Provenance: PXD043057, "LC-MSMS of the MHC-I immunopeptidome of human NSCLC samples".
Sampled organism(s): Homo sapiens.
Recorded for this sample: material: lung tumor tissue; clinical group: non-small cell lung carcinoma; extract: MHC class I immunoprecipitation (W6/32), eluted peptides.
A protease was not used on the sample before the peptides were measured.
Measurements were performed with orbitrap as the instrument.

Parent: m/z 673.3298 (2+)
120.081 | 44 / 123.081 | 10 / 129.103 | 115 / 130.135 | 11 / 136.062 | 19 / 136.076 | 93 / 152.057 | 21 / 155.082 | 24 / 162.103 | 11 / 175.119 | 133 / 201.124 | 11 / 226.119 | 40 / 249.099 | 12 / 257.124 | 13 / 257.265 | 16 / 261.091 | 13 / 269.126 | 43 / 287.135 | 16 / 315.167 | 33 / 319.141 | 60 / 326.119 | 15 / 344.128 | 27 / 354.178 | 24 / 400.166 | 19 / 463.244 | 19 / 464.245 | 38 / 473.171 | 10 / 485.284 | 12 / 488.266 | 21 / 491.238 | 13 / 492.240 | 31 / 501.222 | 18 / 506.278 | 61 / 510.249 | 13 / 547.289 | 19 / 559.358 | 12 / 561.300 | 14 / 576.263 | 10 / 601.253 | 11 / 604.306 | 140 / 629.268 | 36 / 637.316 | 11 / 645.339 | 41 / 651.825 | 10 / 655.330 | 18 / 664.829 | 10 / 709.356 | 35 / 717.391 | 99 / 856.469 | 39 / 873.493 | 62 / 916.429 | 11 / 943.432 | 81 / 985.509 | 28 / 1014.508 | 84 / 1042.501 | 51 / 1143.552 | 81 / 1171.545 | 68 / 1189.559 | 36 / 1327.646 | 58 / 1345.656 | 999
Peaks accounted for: 175.12 y1 | 547.29 y5 | 604.31 y6 | 717.39 y7 | 873.49 y8 | 344.13 b3 | 473.17 b4 | 629.27 b5 | 943.43 b9 | 1042.50 b10 | 1171.55 b11 | 287.14 y2-NH3 | 856.47 y8-NH3 | 985.51 y9-NH3 | 326.12 b3-H2O | 1014.51 a10 | 1143.55 a11 | 1345.66 precursor | 315.17 internal IGSG
Call: [Gln->pyro-Glu]-QTMERIGSGVER (0.99)
Error: -0.4 ppm | Intensity explained: 65% | Taxon: Homo sapiens | Order not fixed by the main ion series: Q1-M3, S8-G9